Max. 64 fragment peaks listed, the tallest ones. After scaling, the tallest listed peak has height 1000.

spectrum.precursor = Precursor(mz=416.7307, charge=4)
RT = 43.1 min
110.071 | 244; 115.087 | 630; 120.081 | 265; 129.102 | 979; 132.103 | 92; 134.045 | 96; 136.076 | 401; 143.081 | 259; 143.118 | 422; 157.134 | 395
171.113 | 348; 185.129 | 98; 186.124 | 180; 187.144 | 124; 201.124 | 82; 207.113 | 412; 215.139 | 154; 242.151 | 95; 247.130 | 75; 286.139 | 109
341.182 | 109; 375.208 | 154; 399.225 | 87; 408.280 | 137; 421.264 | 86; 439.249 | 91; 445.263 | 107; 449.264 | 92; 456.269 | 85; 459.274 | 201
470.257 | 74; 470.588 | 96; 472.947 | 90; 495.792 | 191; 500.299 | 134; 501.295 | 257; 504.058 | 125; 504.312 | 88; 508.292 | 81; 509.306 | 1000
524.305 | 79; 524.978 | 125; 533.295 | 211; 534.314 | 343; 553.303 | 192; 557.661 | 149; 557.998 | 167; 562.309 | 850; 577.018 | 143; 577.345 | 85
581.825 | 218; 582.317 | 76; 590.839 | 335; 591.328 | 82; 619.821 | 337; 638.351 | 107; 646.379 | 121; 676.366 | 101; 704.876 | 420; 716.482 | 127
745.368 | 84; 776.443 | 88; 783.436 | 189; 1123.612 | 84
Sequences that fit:
1. AALGLDPDKHLGKTLD | firm
PTMs: none; Calculated monoisotopic mass: 1662.8941 Da; Error: -0.2 ppm; Explained intensity: 36%; Cleavages seen: 12 of 15; From protein: Diphthine--ammonia ligase (DPH6, Q7L8W6)
Interpreted peaks:
110.071 | 244 <H immonium>; 115.087 | 630 <a2>; 120.081 | 265 <?>; 129.102 | 979 <?>; 132.103 | 92 <?>; 134.045 | 96 <y1>; 136.076 | 401 <?>; 143.081 | 259 <b2>; 143.118 | 422 <?>; 157.134 | 395 <?>
171.113 | 348 <?>; 185.129 | 98 <?>; 186.124 | 180 <?>; 187.144 | 124 <?>; 201.124 | 82 <?>; 207.113 | 412 <?>; 215.139 | 154 <?>; 242.151 | 95 <int ALG>; 247.130 | 75 <y2>; 286.139 | 109 <int GLD>
341.182 | 109 <int PDK>; 375.208 | 154 <y10(3+)>; 399.225 | 87 <int LGLD>; 408.280 | 137 <?>; 421.264 | 86 <?>; 439.249 | 91 <?>; 445.263 | 107 <?>; 449.264 | 92 <?>; 456.269 | 85 <y8(2+)>; 459.274 | 201 <?>
470.257 | 74 <y13(3+)>; 470.588 | 96 <y13(3+) M+1>; 472.947 | 90 <?>; 495.792 | 191 <?>; 500.299 | 134 <?>; 501.295 | 257 <?>; 504.058 | 125 <?>; 504.312 | 88 <?>; 508.292 | 81 <?>; 509.306 | 1000 <?>
524.305 | 79 <?>; 524.978 | 125 <?>; 533.295 | 211 <y5>; 534.314 | 343 <?>; 553.303 | 192 <y10-18(2+)>; 557.661 | 149 <?>; 557.998 | 167 <?>; 562.309 | 850 <y10(2+)>; 577.018 | 143 <?>; 577.345 | 85 <?>
581.825 | 218 <?>; 582.317 | 76 <?>; 590.839 | 335 <?>; 591.328 | 82 <int PDKHL>; 619.821 | 337 <y11(2+)>; 638.351 | 107 <b7>; 646.379 | 121 <y6>; 676.366 | 101 <y12(2+)>; 704.876 | 420 <y13(2+)>; 716.482 | 127 <?>
745.368 | 84 <?>; 776.443 | 88 <?>; 783.436 | 189 <y7>; 1123.612 | 84 <y10>

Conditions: Species listed for the study: Escherichia coli and Homo sapiens. Experimental condition: strain: A549; material: cells. There was no protease digestion in this experiment. Data were collected with HCD fragmentation on Orbitrap Exploris 480.